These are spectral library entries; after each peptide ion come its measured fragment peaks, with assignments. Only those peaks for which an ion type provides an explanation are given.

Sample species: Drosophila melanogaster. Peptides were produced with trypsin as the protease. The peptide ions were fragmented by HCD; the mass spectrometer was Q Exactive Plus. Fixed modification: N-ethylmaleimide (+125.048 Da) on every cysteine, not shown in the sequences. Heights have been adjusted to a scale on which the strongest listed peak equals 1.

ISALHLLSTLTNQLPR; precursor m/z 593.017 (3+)
173.129   0.125 a2+
175.119   0.196 y1+
183.113   0.054 b2-H2O+
187.144   0.104 int. TL-CO
201.123   0.118 b2+
211.144   0.043 int. LP
215.139   0.064 int. TL
216.098   0.073 int. TN
223.155   0.047 int. LH-CO
243.109   0.051 int. NQ
251.150   0.098 int. LH
254.150   0.070 b3-H2O+
255.145   0.066 y2-NH3+
272.172   0.525 y2+
318.198   0.040 b6++
322.187   0.040 int. ALH
344.157   0.048 int. TNQ
356.193   0.051 y6-NH3++
364.235   0.058 int. LHL
364.706   0.050 y6++
385.256   0.343 y3+
409.221   0.100 int. SALH
435.271   0.043 int. ALHL
459.775   0.067 b9-H2O++
494.308   0.073 a5+
496.288   0.044 y4-NH3+
513.315   0.308 y4+
522.304   0.280 b5+
587.013   0.044 parent-H2O+++
607.393   0.047 a6+
610.329   0.080 y5-NH3+
627.357   0.638 y5+
635.388   0.351 b6+
696.901   0.081 b13++
711.378   0.094 y6-NH3+
728.405   1.000 y6+
748.472   0.246 b7+
817.495   0.081 b8-H2O+
823.473   0.091 y7-H2O+
824.467   0.091 y7-NH3+
832.478   0.081 y15++
835.503   0.063 b8+
841.488   0.137 y7+
918.541   0.278 b9-H2O+
936.551   0.143 b9+
1011.558   0.049 y9-H2O+
1029.569   0.152 y9+
1031.627   0.095 b10-H2O+
1049.635   0.050 b10+
1142.652   0.104 y10+
1255.738   0.052 y11+
How sure: very high

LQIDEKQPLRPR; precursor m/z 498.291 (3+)
112.087   0.016 imm. R-NH3
157.109   0.011 y1-H2O+
175.119   0.066 y1+
201.123   0.016 int. ID-CO
214.155   0.068 a2+
224.139   0.024 b2-H2O+
225.124   0.129 b2-NH3+
229.119   0.021 int. ID
242.150   0.332 b2+
272.172   0.027 y2+
319.708   0.017 y5++
355.233   0.011 b3+
380.216   0.024 y9+++
383.739   0.014 y6++
417.910   0.046 y10+++
447.786   0.090 y7++
460.599   0.027 y11+++
492.288   0.011 parent-H2O+++
503.305   0.010 y8-H2O++
503.798   0.016 y8-NH3++
512.307   0.279 y8++
561.306   0.024 y9-NH3++
569.820   0.386 y9++
617.359   0.026 y10-H2O++
617.852   0.049 y10-NH3++
621.385   0.033 y5-NH3+
626.362   1.000 y10++
638.409   0.055 y5+
681.387   0.030 y11-H2O++
681.882   0.094 y11-NH3++
690.391   0.149 y11++
766.469   0.010 y6+
How sure: very high